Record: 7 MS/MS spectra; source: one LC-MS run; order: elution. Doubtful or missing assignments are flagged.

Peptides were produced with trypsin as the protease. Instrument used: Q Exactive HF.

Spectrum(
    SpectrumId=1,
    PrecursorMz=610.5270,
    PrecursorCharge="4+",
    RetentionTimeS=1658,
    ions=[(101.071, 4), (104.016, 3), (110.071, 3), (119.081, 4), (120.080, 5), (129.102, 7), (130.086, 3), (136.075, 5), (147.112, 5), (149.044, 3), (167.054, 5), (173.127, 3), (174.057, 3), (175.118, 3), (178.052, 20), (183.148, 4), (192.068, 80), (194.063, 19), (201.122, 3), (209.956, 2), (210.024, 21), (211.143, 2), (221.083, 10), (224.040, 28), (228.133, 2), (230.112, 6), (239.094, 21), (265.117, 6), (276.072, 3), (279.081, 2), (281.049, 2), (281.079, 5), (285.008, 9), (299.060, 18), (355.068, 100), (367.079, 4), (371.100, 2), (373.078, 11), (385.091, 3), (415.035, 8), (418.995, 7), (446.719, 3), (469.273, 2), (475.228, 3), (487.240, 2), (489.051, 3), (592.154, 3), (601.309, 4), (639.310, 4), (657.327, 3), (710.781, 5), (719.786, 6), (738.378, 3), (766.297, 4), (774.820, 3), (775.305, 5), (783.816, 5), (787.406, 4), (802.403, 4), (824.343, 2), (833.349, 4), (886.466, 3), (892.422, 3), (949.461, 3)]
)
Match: no confident match

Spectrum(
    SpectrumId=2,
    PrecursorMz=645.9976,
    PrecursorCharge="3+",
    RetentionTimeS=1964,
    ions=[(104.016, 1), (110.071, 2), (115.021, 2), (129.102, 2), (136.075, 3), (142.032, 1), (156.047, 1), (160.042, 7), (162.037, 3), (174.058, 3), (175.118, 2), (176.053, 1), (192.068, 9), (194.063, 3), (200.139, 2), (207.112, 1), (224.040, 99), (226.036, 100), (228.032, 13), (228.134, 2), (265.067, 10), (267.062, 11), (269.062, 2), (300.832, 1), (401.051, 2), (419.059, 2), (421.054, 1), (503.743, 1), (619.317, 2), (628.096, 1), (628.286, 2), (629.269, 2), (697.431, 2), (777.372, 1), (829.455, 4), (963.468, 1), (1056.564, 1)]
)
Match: AALQHYAHNTPIVDMVR (confidence 0.65)
Assignments:
175.118,y1
619.317,y5
829.455,y7
503.743,b9^2+
110.071,immonium H
136.075,immonium Y

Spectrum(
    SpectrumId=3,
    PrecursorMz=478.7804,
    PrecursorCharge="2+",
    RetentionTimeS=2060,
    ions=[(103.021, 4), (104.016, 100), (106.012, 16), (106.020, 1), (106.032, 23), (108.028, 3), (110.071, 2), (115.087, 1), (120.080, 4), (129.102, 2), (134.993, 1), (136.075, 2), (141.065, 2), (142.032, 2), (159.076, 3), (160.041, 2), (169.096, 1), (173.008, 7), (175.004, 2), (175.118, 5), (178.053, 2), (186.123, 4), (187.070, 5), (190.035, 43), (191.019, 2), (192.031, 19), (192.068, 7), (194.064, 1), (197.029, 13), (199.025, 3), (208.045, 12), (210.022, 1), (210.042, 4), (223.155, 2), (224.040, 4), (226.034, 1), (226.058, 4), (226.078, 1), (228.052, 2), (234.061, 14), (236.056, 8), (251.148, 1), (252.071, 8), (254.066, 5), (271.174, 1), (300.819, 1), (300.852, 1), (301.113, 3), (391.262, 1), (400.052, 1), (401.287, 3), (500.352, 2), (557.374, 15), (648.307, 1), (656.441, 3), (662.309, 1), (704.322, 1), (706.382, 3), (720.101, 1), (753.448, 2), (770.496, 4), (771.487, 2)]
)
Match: unassigned

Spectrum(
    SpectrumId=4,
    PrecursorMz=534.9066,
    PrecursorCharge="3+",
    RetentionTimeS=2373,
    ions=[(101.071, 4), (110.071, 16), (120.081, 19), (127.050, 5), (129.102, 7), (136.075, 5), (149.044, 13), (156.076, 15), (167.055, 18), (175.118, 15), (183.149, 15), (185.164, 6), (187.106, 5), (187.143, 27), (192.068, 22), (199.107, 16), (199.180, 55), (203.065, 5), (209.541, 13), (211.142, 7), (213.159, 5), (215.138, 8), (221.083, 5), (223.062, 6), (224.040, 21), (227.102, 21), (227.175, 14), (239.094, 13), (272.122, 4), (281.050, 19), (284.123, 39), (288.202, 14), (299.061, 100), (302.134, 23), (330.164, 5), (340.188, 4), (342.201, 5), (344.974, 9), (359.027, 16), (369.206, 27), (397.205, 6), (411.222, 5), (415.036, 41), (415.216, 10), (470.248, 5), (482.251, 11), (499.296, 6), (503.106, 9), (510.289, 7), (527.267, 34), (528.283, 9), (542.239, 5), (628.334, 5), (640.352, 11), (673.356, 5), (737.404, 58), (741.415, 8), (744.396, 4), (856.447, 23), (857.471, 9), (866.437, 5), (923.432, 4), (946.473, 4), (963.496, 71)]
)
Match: not identified

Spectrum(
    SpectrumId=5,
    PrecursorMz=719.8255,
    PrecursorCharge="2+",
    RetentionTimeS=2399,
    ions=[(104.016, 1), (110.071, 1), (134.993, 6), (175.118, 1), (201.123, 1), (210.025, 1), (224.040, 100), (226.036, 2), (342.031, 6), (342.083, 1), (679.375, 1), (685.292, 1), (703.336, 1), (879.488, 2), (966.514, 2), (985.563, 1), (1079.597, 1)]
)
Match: no confident match

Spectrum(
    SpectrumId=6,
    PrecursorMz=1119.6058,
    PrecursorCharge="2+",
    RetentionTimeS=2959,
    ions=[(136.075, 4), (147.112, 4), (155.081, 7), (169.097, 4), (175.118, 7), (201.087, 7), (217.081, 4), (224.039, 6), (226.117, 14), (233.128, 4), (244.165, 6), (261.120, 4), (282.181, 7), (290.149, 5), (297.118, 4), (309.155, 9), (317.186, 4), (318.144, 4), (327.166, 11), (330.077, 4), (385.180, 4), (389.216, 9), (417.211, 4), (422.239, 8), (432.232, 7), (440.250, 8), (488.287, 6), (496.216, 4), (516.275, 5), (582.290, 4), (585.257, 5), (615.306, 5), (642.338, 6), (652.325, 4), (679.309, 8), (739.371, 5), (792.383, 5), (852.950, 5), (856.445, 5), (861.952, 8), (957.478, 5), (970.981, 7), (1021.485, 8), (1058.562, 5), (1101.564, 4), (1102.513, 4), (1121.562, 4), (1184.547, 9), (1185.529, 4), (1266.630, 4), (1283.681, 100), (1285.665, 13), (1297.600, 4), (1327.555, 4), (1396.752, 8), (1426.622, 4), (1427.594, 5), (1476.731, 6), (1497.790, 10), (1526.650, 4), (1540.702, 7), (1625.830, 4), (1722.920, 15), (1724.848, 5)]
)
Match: VVGPYPQTIPQGSQQLLAWR (confidence 0.90)
Elemental formula: C103H160N28O28
Assignments:
175.118,y1
432.232,y3
1058.562,y9
1283.681,y11
642.338,y11^2+
1396.752,y12
1497.790,y13
1625.830,y14
1722.920,y15
861.952,y15^2+
516.275,b5
1266.630,y11-NH3
852.950,y15-H2O^2+
318.144,int. GPY
417.211,int. VGPY
136.075,immonium Y

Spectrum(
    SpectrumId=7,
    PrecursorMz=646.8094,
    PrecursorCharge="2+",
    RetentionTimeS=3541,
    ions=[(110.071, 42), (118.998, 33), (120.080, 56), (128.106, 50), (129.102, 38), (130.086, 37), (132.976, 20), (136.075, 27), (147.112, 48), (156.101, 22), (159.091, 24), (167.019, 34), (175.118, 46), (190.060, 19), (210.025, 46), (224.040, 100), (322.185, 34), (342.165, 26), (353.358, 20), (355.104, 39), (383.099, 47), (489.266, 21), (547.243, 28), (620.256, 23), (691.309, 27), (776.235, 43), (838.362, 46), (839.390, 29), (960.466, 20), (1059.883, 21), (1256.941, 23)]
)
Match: no reliable match